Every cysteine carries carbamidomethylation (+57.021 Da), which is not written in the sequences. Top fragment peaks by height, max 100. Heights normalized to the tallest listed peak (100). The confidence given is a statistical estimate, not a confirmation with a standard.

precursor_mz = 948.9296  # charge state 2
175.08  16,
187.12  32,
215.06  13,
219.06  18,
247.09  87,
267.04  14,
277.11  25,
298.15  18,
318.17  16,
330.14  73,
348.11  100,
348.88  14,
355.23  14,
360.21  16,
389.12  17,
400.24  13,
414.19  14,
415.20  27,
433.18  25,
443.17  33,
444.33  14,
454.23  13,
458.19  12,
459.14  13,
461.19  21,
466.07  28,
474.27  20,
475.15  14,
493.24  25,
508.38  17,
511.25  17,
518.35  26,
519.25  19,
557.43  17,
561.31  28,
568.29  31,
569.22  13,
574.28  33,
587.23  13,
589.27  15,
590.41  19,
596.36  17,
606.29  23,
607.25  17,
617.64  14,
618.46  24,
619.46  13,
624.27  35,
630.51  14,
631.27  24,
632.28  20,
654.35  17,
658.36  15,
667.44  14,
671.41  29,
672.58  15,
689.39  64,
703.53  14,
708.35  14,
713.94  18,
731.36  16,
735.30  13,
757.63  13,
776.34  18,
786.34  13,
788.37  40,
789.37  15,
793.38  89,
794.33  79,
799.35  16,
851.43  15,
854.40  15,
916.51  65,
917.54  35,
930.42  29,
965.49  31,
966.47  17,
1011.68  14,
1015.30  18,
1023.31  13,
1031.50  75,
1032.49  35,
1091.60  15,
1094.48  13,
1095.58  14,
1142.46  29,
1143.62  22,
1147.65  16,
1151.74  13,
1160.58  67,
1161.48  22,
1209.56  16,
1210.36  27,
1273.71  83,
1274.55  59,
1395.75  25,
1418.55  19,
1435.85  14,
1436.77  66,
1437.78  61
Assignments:
y4 574.28
y5 +D 689.39
y6 +V 788.37
y8 +GA 916.51
y9 +N(+0.98) 1031.50
y10 +E 1160.58
y11 +L 1273.71
y12 +Y 1436.77
b2 +MD 247.09
b3 +T 348.11
b4 +I 461.19
b5 +Y 624.27
b3-H2O 330.14
b4-H2O 443.17
b5-H2O 606.29
b10-H2O 1091.60
a2 219.06
a4 433.18
a5 596.36
y6 isotope 789.37
y8 isotope 917.54
y9 isotope 1032.49
y10 isotope 1161.48
y11 isotope 1274.55
y12 isotope 1437.78
Leading candidate: MDTIYLEN(+0.98)GAVDTYYK
How sure: 0.95
Modified residues: deamidation on N8
Intensity explained: 44%
Cleavages seen: 10 of 15
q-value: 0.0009
Measured neutral mass: 1895.845 Da
Residues the ladder does not order: M1-D2, G9-A10, T13-K16

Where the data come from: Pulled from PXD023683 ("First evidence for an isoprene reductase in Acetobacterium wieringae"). Sample conditions: organism: enrichment culture (Acetobacterium wieringae and Comamonas sp.); material: cells; medium: H2/bicarbonate minimal medium; treatment: isoprene; time: 10 days. Digested with trypsin. Instrument = Orbitrap Fusion Lumos; fragmentation = HCD. Low-resolution MS/MS; allow 0.5 m/z on fragment masses.